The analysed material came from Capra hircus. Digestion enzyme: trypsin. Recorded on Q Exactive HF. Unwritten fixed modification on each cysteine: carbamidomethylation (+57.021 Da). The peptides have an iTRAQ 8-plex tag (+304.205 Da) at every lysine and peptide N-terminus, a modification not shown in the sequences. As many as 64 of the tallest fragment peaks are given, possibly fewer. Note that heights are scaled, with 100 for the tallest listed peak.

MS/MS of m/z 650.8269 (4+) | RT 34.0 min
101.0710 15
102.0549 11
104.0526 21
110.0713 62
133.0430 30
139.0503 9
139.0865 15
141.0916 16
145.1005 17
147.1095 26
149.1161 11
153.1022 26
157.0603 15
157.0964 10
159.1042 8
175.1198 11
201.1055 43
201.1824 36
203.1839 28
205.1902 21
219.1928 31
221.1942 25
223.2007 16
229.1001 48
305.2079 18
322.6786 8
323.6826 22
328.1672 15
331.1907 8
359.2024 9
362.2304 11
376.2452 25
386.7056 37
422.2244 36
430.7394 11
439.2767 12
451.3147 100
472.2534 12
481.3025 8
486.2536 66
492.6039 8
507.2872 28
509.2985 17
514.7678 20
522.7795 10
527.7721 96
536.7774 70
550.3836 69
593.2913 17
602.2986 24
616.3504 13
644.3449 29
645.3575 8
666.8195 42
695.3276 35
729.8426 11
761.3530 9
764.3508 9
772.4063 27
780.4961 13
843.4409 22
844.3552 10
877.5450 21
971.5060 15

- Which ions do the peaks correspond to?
  * 451.3147 = y1 +K
* 550.3836 = y2 +V
* 780.4961 = y4 +MV
* 877.5450 = y5 +P
* 439.2767 = y5++
* 376.2452 = b1 +A
* 507.2872 = b2 +M
* 644.3449 = b3 +H
* 322.6786 = b3++
* 772.4063 = b4 +Q
* 386.7056 = b4++
* 843.4409 = b5 +A
* 422.2244 = b5++
* 971.5060 = b6 +Q
* 486.2536 = b6++
* 536.7774 = b7++ +T
* 602.2986 = b8++ +M
* 666.8195 = b9++ +E
* 695.3276 = b10++ +G
* 527.7721 = b7-H2O++
* 593.2913 = b8-H2O++
* 616.3504 = a3
* 201.1055 = int PM-CO
* 229.1001 = int PM
* 328.1672 = int PMV
* 101.0710 = Imm-Q
* 102.0549 = Imm-E
* 104.0526 = Imm-M
* 110.0713 = Imm-H
* 133.0430 = Imm-C(cam)

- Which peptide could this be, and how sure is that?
  - AMHQAQTMEGCSSPMVVK - 99%

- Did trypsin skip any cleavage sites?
  Count: 0.

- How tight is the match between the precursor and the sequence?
  Error in ppm: -2.1 (calculated m/z 650.8283).

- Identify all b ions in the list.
  b1, b2, b3, b4, b5, b6, b7, b8, b9 and b10.